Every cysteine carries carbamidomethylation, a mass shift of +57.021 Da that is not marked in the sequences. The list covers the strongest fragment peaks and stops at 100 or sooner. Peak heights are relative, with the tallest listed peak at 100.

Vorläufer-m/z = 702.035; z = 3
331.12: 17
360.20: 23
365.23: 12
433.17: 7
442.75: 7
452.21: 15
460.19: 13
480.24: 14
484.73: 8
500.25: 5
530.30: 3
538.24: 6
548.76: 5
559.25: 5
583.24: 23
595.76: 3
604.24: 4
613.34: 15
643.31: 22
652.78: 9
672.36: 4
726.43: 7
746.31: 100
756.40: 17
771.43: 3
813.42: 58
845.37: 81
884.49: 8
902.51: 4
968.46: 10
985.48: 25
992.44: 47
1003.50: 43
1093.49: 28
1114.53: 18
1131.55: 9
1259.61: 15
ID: IVM[+15.9949]IGTLTGAQW[+3.9949]GLYDAFK
How sure: 0.90
Competing matches: none in contention
PTMs: oxidation on M3 and oxidation to kynurenine on W12 | Elemental formula: C97H150N22O28S | Explained intensity: 41% | Backbone bonds with an ion: 10 of 18 | From protein: Mitochondrial phosphate carrier protein 3, mitochondrial (MPT3, Q9FMU6) | Protein positions: 333-351 | Measured neutral mass: 2103.083 Da | Residues whose order the peaks leave open: I1-M3, I4-G5, T6-T8, D16-K19
Peaks accounted for:
- 480.24: y4
- 643.31: y5
- 756.40: y6
- 813.42: y7
- 1003.50: y8
- 1131.55: y9
- 1259.61: y11
- 360.20: b3
- 530.30: b5
- 902.51: b9
- 985.48: y8-H2O
- 1114.53: y9-NH3
- 613.34: b6-H2O
- 726.43: b7-H2O
- 884.49: b9-H2O

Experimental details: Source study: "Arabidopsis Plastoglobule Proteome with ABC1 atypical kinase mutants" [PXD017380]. This sample is of Arabidopsis thaliana origin. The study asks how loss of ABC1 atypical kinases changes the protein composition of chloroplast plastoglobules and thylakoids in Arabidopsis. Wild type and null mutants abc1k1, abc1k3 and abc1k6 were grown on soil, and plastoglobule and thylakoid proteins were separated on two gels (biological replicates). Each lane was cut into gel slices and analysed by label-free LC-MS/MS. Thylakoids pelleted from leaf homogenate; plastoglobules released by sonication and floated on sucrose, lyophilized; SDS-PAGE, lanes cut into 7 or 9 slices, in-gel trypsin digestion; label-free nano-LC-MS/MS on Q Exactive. Sample conditions: strain: Col-0; time: 2.5 weeks growth; medium: soil, 16 hour photoperiod. Proteins were subjected to digestion with trypsin. What were the spectra measured on? Q Exactive.